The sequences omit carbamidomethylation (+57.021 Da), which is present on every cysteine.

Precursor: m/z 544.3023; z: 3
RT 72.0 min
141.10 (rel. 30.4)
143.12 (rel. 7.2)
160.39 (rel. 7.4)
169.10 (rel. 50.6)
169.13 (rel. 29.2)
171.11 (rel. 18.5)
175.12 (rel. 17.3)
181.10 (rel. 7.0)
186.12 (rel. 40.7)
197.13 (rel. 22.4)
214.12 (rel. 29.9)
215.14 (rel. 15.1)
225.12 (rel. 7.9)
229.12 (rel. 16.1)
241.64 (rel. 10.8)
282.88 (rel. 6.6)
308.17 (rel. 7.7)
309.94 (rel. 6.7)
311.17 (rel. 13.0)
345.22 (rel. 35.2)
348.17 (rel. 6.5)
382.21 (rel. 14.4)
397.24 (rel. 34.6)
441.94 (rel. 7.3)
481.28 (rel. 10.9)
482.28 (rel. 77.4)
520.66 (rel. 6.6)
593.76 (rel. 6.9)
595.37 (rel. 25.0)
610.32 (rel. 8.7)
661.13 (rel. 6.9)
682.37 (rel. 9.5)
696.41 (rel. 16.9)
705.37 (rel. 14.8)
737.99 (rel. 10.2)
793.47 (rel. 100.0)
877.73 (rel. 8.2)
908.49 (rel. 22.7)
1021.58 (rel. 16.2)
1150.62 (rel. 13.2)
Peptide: APVNVEIDPTIHGIR [99%]
Calculated monoisotopic mass: 1629.8839 Da
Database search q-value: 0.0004
From protein: Keratin, type II cytoskeletal 8-like (LOC115583920, A0A671XHD7)
Location: 143-157
Neutral mass: 1629.885 Da
Residues the ladder does not order: A1-P2, G13-I14
Peak identities: 141.10 a2, 143.12 GI-28 internal, 169.10 b2, 169.13 PV-28 internal, 171.11 GI internal, 175.12 y1, 186.12 VN-28 internal, 197.13 PV internal, 214.12 VN internal, 215.14 TI internal, 229.12 VE internal, 241.64 y4^2+, 308.17 IHG internal, 311.17 PVN internal, 345.22 y3, 382.21 b4, 397.24 y7^2+, 481.28 b5, 482.28 y4, 595.37 y5, 610.32 b6, 682.37 y12^2+, 696.41 y6, 793.47 y7, 908.49 y8, 1021.58 y9, 1150.62 y10

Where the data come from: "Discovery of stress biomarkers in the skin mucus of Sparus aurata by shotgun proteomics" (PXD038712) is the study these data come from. The material is from Sparus aurata. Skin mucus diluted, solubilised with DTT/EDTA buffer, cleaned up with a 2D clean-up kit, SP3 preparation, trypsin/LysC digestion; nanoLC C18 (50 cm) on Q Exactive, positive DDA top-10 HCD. Conditions of this sample: material: skin mucus; treatment: hypoxia. Protease used: trypsin. The instrument in this experiment was Q Exactive.